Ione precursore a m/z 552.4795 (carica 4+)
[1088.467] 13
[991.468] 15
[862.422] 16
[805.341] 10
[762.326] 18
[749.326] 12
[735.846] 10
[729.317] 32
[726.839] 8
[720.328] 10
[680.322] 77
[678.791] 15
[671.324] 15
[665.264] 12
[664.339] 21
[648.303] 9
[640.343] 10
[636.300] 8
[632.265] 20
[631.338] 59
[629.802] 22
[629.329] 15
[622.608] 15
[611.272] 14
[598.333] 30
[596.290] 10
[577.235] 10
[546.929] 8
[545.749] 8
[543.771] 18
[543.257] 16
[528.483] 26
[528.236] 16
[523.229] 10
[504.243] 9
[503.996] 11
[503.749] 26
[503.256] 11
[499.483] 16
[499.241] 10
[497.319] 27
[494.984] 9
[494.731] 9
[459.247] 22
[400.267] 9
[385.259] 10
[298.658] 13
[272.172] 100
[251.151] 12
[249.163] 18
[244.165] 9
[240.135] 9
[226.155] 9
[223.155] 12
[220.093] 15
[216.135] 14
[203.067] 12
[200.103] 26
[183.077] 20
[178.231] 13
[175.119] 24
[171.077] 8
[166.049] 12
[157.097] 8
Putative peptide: KQGGGDHQIHS[Phospho]AS[Phospho]DDEIPR [highly likely]
Modified residues: phosphorylation on S11 and phosphorylation on S13
Chemical formula: C83H133N29O38P2
Monoisotopic mass: 2205.8842 Da
Bonds covered: 6 of 18
Order not fixed by the main ion series: K1-D6, Q8-D14, D15-E16
Annotated peaks:
272.172,y2
680.322,b7
175.119,y1
543.257,b6
629.329,y5
385.259,y3
240.135,b2-NH3

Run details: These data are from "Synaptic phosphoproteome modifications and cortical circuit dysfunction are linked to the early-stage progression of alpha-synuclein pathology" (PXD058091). Sample from Mus musculus. Experimental condition: strain: C57; material: sensorimotor cortex homogenate; treatment: monomeric alpha-synuclein (control); time: 3 months post-injection; extract: phosphopeptide enrichment (PolyMAC). Digestion protease: trypsin. Instrument: Orbitrap Fusion Lumos; fragmentation: HCD.